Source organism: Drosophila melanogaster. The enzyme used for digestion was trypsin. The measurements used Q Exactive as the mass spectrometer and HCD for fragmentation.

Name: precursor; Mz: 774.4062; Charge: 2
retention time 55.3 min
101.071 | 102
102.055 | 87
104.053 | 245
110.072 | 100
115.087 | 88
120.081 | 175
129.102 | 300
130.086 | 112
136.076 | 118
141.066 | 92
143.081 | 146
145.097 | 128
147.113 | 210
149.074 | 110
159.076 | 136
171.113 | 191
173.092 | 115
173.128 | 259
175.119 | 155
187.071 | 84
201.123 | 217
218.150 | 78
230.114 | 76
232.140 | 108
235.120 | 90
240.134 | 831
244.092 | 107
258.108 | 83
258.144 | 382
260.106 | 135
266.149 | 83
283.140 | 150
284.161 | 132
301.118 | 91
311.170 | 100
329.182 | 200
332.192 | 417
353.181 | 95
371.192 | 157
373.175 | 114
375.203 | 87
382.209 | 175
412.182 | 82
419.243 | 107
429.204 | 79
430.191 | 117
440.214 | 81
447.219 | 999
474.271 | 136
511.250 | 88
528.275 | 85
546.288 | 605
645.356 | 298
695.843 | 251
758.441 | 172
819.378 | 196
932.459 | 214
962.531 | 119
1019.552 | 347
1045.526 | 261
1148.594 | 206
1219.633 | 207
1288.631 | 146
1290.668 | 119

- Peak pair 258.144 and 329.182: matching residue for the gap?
  That is a gap of 71.038, so it matches alanine (A) (residue mass 71.037).

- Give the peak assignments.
  * 147.113 = y1
* 332.192 = y3
* 447.219 = y4
* 546.288 = y5
* 645.356 = y6
* 758.441 = y7
* 962.531 = y9
* 1019.552 = y10
* 1148.594 = y11
* 1219.633 = y12
* 1290.668 = y13
* 159.076 = b2
* 258.144 = b3
* 329.182 = b4
* 129.102 = y1-H2O
* 130.086 = y1-NH3
* 430.191 = y4-NH3
* 141.066 = b2-H2O
* 240.134 = b3-H2O
* 311.170 = b4-H2O
* 382.209 = b5-H2O
* 511.250 = b6-H2O
* 115.087 = internal AA-CO
* 143.081 = internal AA
* 171.113 = internal VA
* 173.128 = internal TV-CO
* 187.071 = internal EG
* 201.123 = internal TV
* 244.092 = internal EGG
* 258.108 = internal AEG
* 371.192 = internal VAAE
* 375.203 = internal GGFL
* 101.071 = Imm-Q
* 102.055 = Imm-E
* 120.081 = Imm-F

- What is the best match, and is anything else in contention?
  GTVAAEGGFLVVN[Deamidated]GQK
Certainty: 99%
Also possible: none in contention

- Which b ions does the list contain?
  b2, b3 and b4.

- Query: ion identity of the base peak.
  Peak at m/z 447.219, assigned y4: the last 4 residues (NGQK), charge 1+.

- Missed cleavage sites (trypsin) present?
  None were missed.

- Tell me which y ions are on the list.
  y1, y3, y4, y5, y6, y7, y9, y10, y11, y12 and y13.